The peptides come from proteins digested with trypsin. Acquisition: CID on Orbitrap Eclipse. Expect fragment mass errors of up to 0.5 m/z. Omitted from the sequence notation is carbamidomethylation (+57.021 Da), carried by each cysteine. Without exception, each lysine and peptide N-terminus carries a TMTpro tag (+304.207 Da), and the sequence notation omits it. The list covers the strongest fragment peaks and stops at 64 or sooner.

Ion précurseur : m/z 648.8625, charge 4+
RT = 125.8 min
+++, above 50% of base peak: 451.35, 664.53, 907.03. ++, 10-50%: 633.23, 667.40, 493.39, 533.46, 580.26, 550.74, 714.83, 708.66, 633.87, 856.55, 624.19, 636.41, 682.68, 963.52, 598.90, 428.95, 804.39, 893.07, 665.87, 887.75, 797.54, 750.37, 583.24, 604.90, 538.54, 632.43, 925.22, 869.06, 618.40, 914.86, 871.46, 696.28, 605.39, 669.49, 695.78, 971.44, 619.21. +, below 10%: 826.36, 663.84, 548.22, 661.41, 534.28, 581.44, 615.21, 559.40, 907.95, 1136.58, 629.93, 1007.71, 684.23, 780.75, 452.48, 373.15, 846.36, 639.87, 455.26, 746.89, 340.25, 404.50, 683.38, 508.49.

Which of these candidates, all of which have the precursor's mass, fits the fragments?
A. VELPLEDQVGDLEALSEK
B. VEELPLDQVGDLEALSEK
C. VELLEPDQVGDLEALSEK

A
Totals of matched b and y ions: 14 for A, 11 for B and 11 for C.

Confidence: firm, 99%
What each peak is:
451.35	y1+
664.53	b9++
907.03	b14++
633.23	y9++
667.40	y3+
493.39	b6++
533.46	b2+
580.26	y2+
856.55	b5+
963.52	b15++ or y6-NH3+
804.39	y12++
750.37	b11++
604.90	y8++
869.06	y13++
618.40	a3+
871.46	b13++
534.28	b2+ 13C
581.44	y2+ 13C
452.48	y1+ 13C
746.89	y11++
683.38	y10++